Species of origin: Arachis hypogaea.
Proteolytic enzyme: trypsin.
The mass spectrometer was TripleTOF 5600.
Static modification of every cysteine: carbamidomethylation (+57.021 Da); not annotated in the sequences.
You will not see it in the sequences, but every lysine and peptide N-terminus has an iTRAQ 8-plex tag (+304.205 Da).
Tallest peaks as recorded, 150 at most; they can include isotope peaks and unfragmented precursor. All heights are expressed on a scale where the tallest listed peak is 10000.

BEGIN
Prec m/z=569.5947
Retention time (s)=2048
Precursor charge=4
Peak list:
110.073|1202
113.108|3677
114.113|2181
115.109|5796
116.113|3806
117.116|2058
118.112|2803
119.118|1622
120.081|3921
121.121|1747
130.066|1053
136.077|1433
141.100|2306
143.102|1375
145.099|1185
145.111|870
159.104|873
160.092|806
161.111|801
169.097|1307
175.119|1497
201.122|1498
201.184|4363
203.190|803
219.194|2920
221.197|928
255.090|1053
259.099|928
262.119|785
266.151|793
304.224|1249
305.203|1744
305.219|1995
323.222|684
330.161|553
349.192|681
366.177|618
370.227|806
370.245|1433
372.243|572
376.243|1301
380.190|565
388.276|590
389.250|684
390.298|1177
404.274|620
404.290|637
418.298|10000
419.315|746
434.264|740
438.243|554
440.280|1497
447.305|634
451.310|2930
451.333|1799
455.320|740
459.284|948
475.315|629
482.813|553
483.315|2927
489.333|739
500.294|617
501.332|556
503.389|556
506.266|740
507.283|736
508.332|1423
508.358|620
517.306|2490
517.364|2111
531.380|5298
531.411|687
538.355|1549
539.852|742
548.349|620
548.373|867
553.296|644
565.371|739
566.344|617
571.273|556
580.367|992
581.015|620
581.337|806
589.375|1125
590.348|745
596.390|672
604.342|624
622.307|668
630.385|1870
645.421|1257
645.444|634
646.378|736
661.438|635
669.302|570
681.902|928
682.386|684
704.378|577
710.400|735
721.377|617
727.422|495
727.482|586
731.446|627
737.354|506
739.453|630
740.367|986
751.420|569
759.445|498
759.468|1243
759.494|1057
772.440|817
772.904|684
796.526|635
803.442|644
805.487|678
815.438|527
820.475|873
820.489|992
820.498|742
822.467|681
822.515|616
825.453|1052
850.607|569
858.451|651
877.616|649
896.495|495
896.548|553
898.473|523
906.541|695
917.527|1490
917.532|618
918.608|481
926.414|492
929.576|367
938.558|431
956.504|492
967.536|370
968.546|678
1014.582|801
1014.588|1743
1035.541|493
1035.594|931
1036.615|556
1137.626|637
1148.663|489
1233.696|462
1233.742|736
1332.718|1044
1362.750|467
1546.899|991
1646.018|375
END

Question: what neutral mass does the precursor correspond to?
The m/z less the proton mass (1.00728), all multiplied by 4, is 2274.350 Da.

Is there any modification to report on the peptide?
No reportable modification.

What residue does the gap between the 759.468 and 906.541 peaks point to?
For a gap of 147.073, the match is phenylalanine (F), with residue mass 147.068.

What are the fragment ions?
451.31 is y1+ +K, 538.36 is y2+ +S, 820.49 is y5+ +PGQ, 917.53 is y6+ +P, 1014.59 is y7+ +P, 418.30 is b1+ +L, 517.36 is b2+ +V, 645.42 is b3+ +Q, 759.47 is b4+ +N, 906.54 is b5+ +F, 1035.59 is b6+ +E, 1148.66 is b7+ +L, 803.44 is y5-NH3+, 390.30 is a1+, 113.11 is tag reporter, 114.11 is tag reporter, 115.11 is tag reporter, 116.11 is tag reporter, 117.12 is tag reporter, 118.11 is tag reporter, 119.12 is tag reporter, 121.12 is tag reporter

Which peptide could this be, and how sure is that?
LVQNFELLPPPGQSK
Confidence: very likely
Not ruled out: none in contention

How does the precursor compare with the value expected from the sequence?
By calculation the m/z is 569.5872, which means an error of +13.2 ppm.